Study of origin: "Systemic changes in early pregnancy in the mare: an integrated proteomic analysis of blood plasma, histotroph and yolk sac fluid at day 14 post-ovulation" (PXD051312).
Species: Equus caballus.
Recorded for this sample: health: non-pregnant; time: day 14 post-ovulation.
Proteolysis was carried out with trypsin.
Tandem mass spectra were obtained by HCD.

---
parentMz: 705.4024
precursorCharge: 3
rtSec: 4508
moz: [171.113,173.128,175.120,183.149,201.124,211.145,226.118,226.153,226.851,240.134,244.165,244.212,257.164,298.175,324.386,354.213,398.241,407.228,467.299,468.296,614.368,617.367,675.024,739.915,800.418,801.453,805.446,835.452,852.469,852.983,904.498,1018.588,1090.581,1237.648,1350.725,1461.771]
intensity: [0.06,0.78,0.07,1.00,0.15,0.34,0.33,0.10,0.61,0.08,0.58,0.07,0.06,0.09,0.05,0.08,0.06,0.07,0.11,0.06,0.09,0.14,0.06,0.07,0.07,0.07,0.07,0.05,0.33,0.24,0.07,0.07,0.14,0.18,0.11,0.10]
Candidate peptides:
1) SIPIPQKLFGEVTSPLYPK, very strong
Monoisotopic mass: 2113.1823 Da | Precursor mass error: +1.4 ppm | Bond coverage: 11 of 18 | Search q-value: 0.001 | Protein: Complement C1r subcomponent (C1R, F6Z5L1) | Organism: Equus caballus | Residues whose order the peaks leave open: S1-I2, P5-Q6, G10-V12, T13-S14, P15-L16, P18-K19
Peak identities:
m/z 183.15: int IP-CO
m/z 173.13: a2
m/z 244.17: y2
m/z 211.15: int IP
m/z 852.47: y15(2+)
m/z 226.12: int PQ
m/z 1237.65: y11
m/z 201.12: b2
m/z 1090.58: y10
m/z 617.37: y5
m/z 467.30: int IPQK
m/z 1350.73: y12
m/z 226.15: y2-H2O
m/z 614.37: int PQKLF
m/z 298.18: b3
m/z 354.21: int PQK
m/z 739.92: y13(2+)
m/z 407.23: y3
m/z 805.45: y7